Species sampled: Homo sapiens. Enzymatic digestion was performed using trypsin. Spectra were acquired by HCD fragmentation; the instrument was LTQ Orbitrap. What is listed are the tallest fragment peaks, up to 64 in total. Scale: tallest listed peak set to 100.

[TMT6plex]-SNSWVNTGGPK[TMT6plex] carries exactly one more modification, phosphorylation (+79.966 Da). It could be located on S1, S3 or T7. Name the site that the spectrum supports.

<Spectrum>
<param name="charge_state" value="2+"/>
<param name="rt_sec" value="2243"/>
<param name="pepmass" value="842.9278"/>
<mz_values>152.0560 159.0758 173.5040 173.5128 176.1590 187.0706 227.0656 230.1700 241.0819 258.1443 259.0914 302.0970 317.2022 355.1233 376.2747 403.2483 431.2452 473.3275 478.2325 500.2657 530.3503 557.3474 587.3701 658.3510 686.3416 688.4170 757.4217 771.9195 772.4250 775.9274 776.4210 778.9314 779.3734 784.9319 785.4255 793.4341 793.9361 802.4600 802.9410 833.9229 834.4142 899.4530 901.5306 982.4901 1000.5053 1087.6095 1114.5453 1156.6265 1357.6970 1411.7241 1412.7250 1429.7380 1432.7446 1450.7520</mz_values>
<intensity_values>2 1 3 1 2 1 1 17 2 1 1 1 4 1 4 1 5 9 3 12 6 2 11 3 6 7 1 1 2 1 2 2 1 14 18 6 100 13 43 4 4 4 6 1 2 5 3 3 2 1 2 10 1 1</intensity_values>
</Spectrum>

Compatible with b(1) at 317.2022 and b(2) at 431.2452: S3. Not compatible: S1. The signal assigned to y(5) at 688.4170, y(6) at 802.4600 and y(7) at 901.5306 is compatible with S3 and not with T7. The site is S3, that is, [TMT6plex]-SNS[Phospho]WVNTGGPK[TMT6plex].

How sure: 99%
Fragment ions: 376.27 [y(1) +K[TMT6plex]], 473.33 [y(2) +P], 530.35 [y(3) +G], 587.37 [y(4) +G], 688.42 [y(5) +T], 802.46 [y(6) +N], 901.53 [y(7) +V], 1087.61 [y(8) +W], 317.20 [b(1) +[TMT6plex]-S], 431.25 [b(2) +N], 1156.63 [y(9)-H3PO4], 500.27 [b(3)-H3PO4], 686.34 [b(4)-H3PO4], 899.45 [b(6)-H3PO4], 1000.51 [b(7)-H3PO4], 1114.55 [b(9)-H3PO4], 403.25 [a(2)], 793.94 [prec-H3PO4^2], 833.92 [prec-H2O^2], 834.41 [prec-NH3^2], 159.08 [internal-TG], 230.17 [intact tag]